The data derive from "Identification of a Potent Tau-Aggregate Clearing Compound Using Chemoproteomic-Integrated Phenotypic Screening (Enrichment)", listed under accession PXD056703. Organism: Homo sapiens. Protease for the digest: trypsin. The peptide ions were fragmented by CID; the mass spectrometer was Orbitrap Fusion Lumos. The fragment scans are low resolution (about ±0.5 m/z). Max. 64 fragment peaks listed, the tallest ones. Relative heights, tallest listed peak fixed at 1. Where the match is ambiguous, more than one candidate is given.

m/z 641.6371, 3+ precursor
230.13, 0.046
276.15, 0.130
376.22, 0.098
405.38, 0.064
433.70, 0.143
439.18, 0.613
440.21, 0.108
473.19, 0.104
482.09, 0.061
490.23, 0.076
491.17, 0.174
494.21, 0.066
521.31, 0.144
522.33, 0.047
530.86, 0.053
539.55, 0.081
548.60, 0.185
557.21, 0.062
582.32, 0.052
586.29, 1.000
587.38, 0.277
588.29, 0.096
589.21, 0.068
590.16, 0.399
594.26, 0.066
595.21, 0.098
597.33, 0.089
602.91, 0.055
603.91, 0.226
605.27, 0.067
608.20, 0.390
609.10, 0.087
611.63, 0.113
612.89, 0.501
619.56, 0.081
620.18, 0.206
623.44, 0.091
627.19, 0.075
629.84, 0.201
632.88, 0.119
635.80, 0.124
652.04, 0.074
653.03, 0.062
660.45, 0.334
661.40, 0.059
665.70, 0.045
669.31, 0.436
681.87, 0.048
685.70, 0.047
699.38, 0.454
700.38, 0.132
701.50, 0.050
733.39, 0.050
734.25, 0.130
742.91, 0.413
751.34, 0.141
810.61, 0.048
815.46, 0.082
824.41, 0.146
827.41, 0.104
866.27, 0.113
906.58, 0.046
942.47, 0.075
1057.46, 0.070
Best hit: YK[TMT6plex]DDDDDQLFYTR (confidence 0.99)
Formula: C82[13C]4H124N19[15N]O30
Monoisotopic mass: 1921.8897 Da
Precursor error: -0.1 ppm
Taxon: Homo sapiens
Precursor neutral mass: 1921.889 Da
Fragment annotation: 276.15 (y2), 376.22 (b4++), 433.70 (b5++), 439.18 (y3), 440.21 (y3 13C), 491.17 (b6++), 521.31 (b2), 522.33 (b2 13C), 548.60 (b7++), 586.29 (y4), 587.38 (y4 13C), 603.91 (b8-H2O++), 608.20 (a3), 612.89 (b8++), 660.45 (b9-H2O++), 669.31 (b9++), 699.38 (y5), 700.38 (y5 13C), 733.39 (b4-H2O), 742.91 (b10++), 751.34 (b4), 815.46 (b11-H2O++), 824.41 (b11++), 827.41 (y6), 942.47 (y7), 1057.46 (y8)